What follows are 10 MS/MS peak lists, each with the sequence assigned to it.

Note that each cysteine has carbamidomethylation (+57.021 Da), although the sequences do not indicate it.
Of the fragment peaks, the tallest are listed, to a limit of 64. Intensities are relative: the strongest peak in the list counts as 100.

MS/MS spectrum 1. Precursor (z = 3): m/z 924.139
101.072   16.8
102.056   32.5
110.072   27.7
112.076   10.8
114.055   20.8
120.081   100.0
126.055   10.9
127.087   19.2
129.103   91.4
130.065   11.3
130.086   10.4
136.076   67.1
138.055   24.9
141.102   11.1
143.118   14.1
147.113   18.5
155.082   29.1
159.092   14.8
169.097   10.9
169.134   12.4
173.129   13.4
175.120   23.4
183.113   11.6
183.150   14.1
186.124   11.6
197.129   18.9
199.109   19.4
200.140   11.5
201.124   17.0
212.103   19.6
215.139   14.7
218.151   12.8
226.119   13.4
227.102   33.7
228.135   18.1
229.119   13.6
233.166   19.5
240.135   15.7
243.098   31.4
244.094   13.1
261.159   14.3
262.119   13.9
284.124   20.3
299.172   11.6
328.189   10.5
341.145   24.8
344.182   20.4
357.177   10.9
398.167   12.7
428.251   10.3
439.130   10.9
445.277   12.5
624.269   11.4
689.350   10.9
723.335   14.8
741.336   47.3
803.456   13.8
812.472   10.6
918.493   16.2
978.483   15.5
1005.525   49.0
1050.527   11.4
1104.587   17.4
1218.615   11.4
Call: [Acetyl]-AEIKEKICDYLFNVSDSSALNLAK
How sure: probable
Explained intensity: 44%
Fragment annotation: 120.081: Imm-F, 129.103: y1-H2O, 136.076: Imm-Y, 1005.525: y10, 102.056: Imm-E, 243.098: b2, 114.055: b1, 147.113: y1, 1104.587: y11, 201.124: y2-NH3, 918.493: y9, 803.456: y8, 218.151: y2, 445.277: y4, 299.172: internal-ALN, 200.140: y2-H2O, 1218.615: y12, 439.130: internal-CDY, 328.189: a3, 130.086: y1-NH3, 428.251: y4-NH3

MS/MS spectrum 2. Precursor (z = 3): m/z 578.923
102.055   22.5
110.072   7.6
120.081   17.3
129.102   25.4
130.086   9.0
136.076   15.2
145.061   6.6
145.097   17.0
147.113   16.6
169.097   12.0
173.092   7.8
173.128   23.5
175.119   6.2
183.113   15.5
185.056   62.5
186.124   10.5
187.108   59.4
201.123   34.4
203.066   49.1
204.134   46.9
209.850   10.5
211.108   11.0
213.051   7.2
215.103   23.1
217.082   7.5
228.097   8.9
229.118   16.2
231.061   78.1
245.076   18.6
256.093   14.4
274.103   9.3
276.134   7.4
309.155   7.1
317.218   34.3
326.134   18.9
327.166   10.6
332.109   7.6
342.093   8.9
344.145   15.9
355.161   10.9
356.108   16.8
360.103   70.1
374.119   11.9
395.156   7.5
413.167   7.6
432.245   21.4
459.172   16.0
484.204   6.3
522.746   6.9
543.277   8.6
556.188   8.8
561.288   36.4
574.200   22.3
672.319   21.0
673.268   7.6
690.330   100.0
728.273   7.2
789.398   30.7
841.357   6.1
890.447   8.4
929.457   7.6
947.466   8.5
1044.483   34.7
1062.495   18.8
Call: DDEVDVDGTVEEDLGK
How sure: secure
Explained intensity: 81%
Fragment annotation: 690.330: y6, 231.061: b2, 360.103: b3, 187.108: y2-NH3, 203.066: a2, 204.134: y2, 561.288: y5, 1044.483: y10-H2O, 201.123: internal-TV, 317.218: y3, 789.398: y7, 129.102: y1-H2O, 173.128: internal-TV-CO, 215.103: internal-VD, 102.055: Imm-E, 574.200: b5, 432.245: y4, 672.319: y6-H2O, 326.134: internal-DEV-H2O, 1062.495: y10, 245.076: internal-DE, 356.108: internal-EED-H2O, 147.113: y1, 229.118: internal-EV, 459.172: b4, 344.145: internal-DEV, 183.113: internal-TV-H2O, 256.093: internal-DGT-H2O, 374.119: internal-EED, 211.108: internal-EV-H2O, 186.124: y2-H2O, 274.103: internal-DGT, 130.086: y1-NH3, 342.093: b3-H2O, 556.188: b5-H2O, 543.277: y5-H2O, 947.466: y9, 890.447: y8, 673.268: b6, 332.109: a3, 929.457: y9-H2O, 217.082: internal-DE-CO, 213.051: b2-H2O, 522.746: y10-H2O^2+

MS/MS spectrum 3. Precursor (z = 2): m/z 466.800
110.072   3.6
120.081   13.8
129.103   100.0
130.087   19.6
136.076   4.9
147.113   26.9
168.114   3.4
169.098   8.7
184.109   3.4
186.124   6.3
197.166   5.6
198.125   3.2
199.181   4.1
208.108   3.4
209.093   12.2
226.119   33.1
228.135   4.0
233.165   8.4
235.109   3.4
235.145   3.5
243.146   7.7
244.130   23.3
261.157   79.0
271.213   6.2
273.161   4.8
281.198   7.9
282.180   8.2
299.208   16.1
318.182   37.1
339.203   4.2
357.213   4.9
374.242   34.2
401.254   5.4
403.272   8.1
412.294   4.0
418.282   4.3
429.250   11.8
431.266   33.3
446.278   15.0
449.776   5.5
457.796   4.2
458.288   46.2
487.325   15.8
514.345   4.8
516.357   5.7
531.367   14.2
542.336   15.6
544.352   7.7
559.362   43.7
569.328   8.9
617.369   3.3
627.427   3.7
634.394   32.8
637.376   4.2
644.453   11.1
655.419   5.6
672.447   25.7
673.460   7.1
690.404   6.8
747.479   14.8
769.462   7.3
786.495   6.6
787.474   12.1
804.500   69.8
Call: KGIFLINK
How sure: secure
Explained intensity: 83%
Fragment annotation: 129.103: y1-H2O, 261.157: y2, 804.500: y7, 458.288: p-NH3^2+, 559.362: b5, 318.182: internal-GIF, 374.242: y3, 431.266: internal-GIFL, 634.394: y5, 147.113: y1, 672.447: b6, 244.130: y2-NH3, 130.087: y1-NH3, 299.208: b3, 487.325: y4, 542.336: b5-NH3, 446.278: b4, 747.479: y6, 531.367: a5, 120.081: Imm-F, 787.474: y7-NH3, 429.250: b4-NH3, 644.453: a6, 169.098: b2-NH3, 282.180: b3-NH3, 281.198: b3-H2O, 243.146: y2-H2O, 769.462: b7-NH3, 786.495: b7, 186.124: b2, 271.213: a3, 655.419: b6-NH3, 357.213: y3-NH3, 418.282: a4, 457.796: p-H2O^2+, 228.135: internal-IN, 168.114: b2-H2O, 617.369: y5-NH3

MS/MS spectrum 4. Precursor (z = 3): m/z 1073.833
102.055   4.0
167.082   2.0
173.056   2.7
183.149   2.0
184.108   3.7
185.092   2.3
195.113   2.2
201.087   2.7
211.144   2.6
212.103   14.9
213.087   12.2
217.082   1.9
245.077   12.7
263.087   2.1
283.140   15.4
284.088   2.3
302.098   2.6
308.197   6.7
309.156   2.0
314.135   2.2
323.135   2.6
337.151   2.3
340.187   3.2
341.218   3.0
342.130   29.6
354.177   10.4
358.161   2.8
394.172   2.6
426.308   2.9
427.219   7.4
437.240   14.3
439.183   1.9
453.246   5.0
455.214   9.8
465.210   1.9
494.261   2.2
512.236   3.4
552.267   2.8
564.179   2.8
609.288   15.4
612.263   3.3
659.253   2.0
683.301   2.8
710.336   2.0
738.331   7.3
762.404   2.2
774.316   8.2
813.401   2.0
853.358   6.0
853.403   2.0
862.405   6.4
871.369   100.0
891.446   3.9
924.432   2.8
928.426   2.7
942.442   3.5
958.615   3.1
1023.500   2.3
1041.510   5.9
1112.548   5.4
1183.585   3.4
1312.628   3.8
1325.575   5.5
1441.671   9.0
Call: LGLGIDEDEVAAEEPNAAVPDEIPPLEGDED picked at isotope +1
How sure: probable
Explained intensity: 84%
Fragment annotation: 871.369: y8, 342.130: internal-PDE, 283.140: internal-PNA, 609.288: internal-PPLEGD, 212.103: internal-PN, 437.240: internal-EIPP, 245.077: y2-H2O, 213.087: internal-PD, 354.177: internal-PNAA, 455.214: internal-PDEI, 1441.671: b14, 774.316: y7, 308.197: internal-IPP, 853.358: y8-H2O, 1041.510: b10, 1325.575: y12, 1112.548: b11, 453.246: internal-PNAAV, 102.055: Imm-E, 1312.628: b13, 184.108: internal-PN-CO, 942.442: b9, 1183.585: b12, 512.236: internal-PLEGD, 340.187: internal-EIP, 341.218: b4, 358.161: internal-IDE, 552.267: internal-PDEIP, 924.432: b9-H2O, 564.179: y5, 201.087: internal-AE, 173.056: internal-GD, 211.144: internal-IP, 302.098: internal-EGD, 185.092: internal-PD-CO, 284.088: internal-EGD-H2O, 1023.500: b10-H2O, 494.261: internal-PPLEG, 195.113: internal-PP, 263.087: y2, 659.253: y6-H2O, 813.401: b8, 183.149: internal-IP-CO

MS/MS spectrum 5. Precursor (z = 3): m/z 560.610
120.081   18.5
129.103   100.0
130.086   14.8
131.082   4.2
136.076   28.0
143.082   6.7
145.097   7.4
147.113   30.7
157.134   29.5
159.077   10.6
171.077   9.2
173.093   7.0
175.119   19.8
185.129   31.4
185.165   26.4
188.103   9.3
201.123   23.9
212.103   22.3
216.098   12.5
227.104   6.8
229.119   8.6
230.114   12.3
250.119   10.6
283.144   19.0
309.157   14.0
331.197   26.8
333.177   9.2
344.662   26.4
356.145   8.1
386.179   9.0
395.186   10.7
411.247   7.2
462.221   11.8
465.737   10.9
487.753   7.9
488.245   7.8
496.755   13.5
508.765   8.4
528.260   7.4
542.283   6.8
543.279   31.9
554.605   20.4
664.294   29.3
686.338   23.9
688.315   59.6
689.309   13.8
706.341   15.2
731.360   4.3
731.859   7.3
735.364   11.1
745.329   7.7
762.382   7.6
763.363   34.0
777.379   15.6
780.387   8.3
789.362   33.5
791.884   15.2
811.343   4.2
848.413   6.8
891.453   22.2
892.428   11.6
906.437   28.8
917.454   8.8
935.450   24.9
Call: PPNPEEVKTPEEGEK
How sure: secure
Explained intensity: 49%
Fragment annotation: 129.103: y1-H2O, 688.315: y6, 763.363: b7, 789.362: y7, 147.113: y1, 664.294: b6, 344.662: y6^2+, 686.338: y12^2+, 891.453: b8, 554.605: p-H2O^3+, 791.884: y14^2+, 130.086: y1-NH3, 309.157: b3, 496.755: b9^2+, 462.221: y4, 735.364: a7, 395.186: y7^2+, 333.177: y3, 386.179: y7-H2O^2+, 917.454: y8, 508.765: y9^2+, 356.145: internal-PEE, 487.753: b9-H2O^2+, 488.245: b9-NH3^2+, 528.260: y14^3+

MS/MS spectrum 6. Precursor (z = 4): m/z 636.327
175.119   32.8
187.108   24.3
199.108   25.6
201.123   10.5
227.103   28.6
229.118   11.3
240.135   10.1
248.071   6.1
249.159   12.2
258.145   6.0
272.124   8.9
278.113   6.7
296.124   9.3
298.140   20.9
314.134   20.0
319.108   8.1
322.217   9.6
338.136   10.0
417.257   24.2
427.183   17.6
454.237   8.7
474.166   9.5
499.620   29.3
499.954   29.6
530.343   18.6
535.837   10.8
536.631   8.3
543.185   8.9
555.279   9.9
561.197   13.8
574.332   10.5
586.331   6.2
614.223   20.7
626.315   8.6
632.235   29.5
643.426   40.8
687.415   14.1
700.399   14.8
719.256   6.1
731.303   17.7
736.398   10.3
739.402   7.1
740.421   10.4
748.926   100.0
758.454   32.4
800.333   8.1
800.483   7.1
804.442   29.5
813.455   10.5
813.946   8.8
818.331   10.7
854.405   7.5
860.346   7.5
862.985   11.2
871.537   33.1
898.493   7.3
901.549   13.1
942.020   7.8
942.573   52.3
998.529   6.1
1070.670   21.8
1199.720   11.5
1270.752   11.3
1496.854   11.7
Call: VSPTDCSAVEPEAEKALDLINKR
How sure: secure
Explained intensity: 79%
Fragment annotation: 748.926: y13^2+, 942.573: y8, 643.426: y5, 871.537: y7, 175.119: y1, 758.454: y6, 499.954: y13^3+ iso1, 632.235: internal-PTDCSA, 804.442: y14-H2O^2+, 499.620: y13^3+, 227.103: internal-EP, 199.108: internal-PT, 187.108: b2, 417.257: y3, 1070.670: y9, 298.140: internal-PEA, 314.134: internal-PTD, 530.343: y4, 427.183: internal-EPEA, 700.399: y12^2+, 561.197: internal-PTDCS, 1496.854: y13, 1199.720: y10, 229.118: internal-VE, 1270.752: y11, 862.985: y15^2+, 535.837: y9^2+, 818.331: b8, 813.455: y14^2+, 201.123: internal-VE-CO, 240.135: internal-EK-H2O, 555.279: internal-PEAEK, 322.217: y5^2+, 474.166: internal-PTDC, 296.124: internal-PTD-H2O, 626.315: internal-PEAEKA, 800.333: b8-H2O, 319.108: internal-CSA, 942.020: y17^2+, 898.493: y16^2+, 248.071: internal-CS, 258.145: internal-EK

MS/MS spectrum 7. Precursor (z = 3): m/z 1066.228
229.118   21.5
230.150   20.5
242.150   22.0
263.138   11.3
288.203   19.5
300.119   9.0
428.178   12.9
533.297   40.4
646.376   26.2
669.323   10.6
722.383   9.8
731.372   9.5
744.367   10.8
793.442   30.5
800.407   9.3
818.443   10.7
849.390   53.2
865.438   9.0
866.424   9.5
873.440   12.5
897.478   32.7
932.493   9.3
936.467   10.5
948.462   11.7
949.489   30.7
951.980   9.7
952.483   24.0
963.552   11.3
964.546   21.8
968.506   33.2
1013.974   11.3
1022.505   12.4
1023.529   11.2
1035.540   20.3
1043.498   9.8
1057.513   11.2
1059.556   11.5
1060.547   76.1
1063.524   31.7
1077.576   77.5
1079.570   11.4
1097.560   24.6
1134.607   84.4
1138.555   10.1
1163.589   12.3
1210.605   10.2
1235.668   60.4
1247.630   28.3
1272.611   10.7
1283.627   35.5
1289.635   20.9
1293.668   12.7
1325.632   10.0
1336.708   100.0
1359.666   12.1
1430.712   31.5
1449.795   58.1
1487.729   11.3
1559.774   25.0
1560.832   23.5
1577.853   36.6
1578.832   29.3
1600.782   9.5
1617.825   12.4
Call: [Gln->pyro-Glu]-QELLRTLNQPDSQLQLTTGNGLFLSEGLK
How sure: probable
Explained intensity: 48%
Fragment annotation: 1336.708: y13, 1134.607: y11, 1077.576: y10, 1060.547: b19^2+, 1235.668: y12, 1449.795: y14, 533.297: y5, 1577.853: y15, 793.442: y7, 646.376: y6, 1560.832: y15-NH3, 242.150: internal-QL, 428.178: internal-QPDS, 1059.556: y20^2+, 1079.570: b9, 963.552: y9, 1023.529: b18-NH3^2+, 669.323: internal-PDSQLQ, 865.438: b15-H2O^2+, 300.119: internal-PDS

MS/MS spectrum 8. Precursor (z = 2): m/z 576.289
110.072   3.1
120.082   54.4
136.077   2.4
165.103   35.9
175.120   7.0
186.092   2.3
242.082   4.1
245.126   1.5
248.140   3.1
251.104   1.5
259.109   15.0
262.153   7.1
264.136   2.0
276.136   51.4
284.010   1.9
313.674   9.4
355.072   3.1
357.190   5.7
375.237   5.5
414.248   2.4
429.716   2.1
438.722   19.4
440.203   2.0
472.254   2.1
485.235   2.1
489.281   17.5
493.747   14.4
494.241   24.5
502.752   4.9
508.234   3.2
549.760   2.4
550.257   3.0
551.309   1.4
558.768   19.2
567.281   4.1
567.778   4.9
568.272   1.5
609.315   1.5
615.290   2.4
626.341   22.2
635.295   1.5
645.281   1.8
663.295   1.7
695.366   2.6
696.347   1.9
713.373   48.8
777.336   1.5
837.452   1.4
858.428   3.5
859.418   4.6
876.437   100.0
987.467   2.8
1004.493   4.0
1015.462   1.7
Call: FQYSHNLSR
How sure: secure
Explained intensity: 83%
Fragment annotation: 876.437: y7, 120.082: Imm-F, 276.136: b2, 713.373: y6, 494.241: y8-NH3^2+, 626.341: y5, 438.722: y7^2+, 489.281: y4, 259.109: b2-NH3, 493.747: y8-H2O^2+, 313.674: y5^2+, 262.153: y2, 175.120: y1, 357.190: y6^2+, 375.237: y3, 502.752: y8^2+, 567.778: p-NH3^2+, 859.418: y7-NH3, 567.281: p-H2O^2+, 1004.493: y8, 858.428: y7-H2O, 110.072: Imm-H, 248.140: a2, 987.467: y8-NH3, 695.366: y6-H2O, 136.077: Imm-Y, 472.254: y4-NH3, 429.716: y7-H2O^2+, 696.347: y6-NH3, 645.281: b5-H2O, 663.295: b5, 635.295: a5, 245.126: y2-NH3, 777.336: b6, 609.315: y5-NH3, 251.104: internal-YS

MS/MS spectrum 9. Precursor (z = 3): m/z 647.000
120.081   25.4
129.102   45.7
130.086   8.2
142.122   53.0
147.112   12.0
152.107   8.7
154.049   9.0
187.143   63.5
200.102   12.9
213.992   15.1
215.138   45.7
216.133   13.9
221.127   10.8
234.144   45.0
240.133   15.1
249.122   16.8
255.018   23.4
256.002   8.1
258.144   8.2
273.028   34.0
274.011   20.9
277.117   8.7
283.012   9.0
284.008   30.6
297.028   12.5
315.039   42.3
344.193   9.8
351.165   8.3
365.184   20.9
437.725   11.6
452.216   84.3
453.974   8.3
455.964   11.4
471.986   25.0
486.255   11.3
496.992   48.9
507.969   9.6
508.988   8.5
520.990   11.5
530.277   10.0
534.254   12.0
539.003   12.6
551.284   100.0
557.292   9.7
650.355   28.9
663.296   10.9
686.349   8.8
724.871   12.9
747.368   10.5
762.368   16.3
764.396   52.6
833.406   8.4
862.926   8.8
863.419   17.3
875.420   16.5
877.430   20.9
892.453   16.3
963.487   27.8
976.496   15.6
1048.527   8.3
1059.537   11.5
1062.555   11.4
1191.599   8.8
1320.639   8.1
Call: ITFEKEEVAQNVVSMSK
How sure: secure
Explained intensity: 62%
Fragment annotation: 551.284: y5, 452.216: y4, 187.143: a2, 764.396: y7, 129.102: y1-H2O, 215.138: b2, 234.144: y2, 650.355: y6, 963.487: y9, 120.081: Imm-F, 365.184: y3, 877.430: b7, 249.122: internal-TF, 875.420: y8-NH3, 892.453: y8, 976.496: b8, 240.133: internal-EK-H2O, 216.133: y2-H2O, 200.102: internal-AQ, 724.871: y13^2+, 147.112: y1, 534.254: y5-NH3, 437.725: y8-H2O^2+, 1062.555: y10, 486.255: internal-KEEV, 221.127: internal-TF-CO, 747.368: y7-NH3, 344.193: b3-H2O, 862.926: y15^2+, 1191.599: y11, 277.117: internal-FE, 258.144: internal-EK, 130.086: y1-NH3, 1320.639: y12

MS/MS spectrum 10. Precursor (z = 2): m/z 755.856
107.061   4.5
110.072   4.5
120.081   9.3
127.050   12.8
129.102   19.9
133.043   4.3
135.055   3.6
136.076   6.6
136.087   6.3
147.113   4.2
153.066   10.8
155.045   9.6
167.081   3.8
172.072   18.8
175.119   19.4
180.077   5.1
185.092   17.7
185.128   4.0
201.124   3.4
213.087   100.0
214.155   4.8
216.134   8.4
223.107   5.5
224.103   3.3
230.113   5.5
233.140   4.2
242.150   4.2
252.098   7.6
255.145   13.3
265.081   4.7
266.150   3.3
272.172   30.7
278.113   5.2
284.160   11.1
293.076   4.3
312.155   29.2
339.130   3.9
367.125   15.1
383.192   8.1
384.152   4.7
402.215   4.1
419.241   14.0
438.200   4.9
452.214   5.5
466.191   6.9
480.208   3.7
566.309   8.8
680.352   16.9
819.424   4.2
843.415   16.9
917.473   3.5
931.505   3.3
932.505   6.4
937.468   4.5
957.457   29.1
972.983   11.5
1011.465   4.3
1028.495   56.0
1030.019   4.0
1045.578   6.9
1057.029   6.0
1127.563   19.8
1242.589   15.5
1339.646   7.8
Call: GNPDVANYNFFPR
How sure: secure
Explained intensity: 70%
Fragment annotation: 213.087: internal-PD, 1028.495: y8, 272.172: y2, 312.155: internal-PDV, 957.457: y7, 1127.563: y9, 175.119: y1, 172.072: b2, 185.092: internal-PD-CO, 843.415: y6, 680.352: y5, 1242.589: y10, 367.125: b4-NH3, 419.241: y3, 255.145: y2-NH3, 155.045: b2-NH3, 120.081: Imm-F, 566.309: y4, 383.192: internal-PDVA, 1339.646: y11, 252.098: b3-NH3, 466.191: b5-NH3, 136.076: Imm-Y, 278.113: internal-NY, 384.152: b4, 1011.465: y8-NH3, 402.215: y3-NH3

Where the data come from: Source organism: Homo sapiens. Fragmentation method: HCD.